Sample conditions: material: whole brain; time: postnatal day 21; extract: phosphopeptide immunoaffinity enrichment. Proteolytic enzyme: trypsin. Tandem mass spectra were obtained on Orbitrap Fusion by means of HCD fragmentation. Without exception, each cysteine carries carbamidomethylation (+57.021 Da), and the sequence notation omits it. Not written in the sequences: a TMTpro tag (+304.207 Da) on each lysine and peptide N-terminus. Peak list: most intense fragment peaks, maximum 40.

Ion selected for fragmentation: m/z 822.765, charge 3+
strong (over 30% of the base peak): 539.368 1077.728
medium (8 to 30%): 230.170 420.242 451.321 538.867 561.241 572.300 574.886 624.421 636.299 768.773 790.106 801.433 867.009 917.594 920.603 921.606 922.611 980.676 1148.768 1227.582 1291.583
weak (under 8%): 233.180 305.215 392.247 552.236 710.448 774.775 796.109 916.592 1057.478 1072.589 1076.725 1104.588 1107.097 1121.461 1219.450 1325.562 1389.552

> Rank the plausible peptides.
DM[Oxidation]S[Phospho]PSEGDVAPPKK (prob. 98%)

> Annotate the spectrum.
* 305.215 = intact tag
* 392.247 = a1
* 420.242 = b1
* 451.321 = y1
* 539.368 = y4^2
* 574.886 = y5^2
* 624.421 = y6^2
* 636.299 = b3-H3PO4
* 710.448 = y8^2
* 790.106 = parent-H3PO4^3
* 801.433 = parent-CH4SO^3
* 867.009 = y11^2
* 980.676 = y3
* 1077.728 = y4
* 1148.768 = y5
* 1219.450 = b8
* 1291.583 = b10-H3PO4
* 1325.562 = b10-CH4SO
* 1389.552 = b10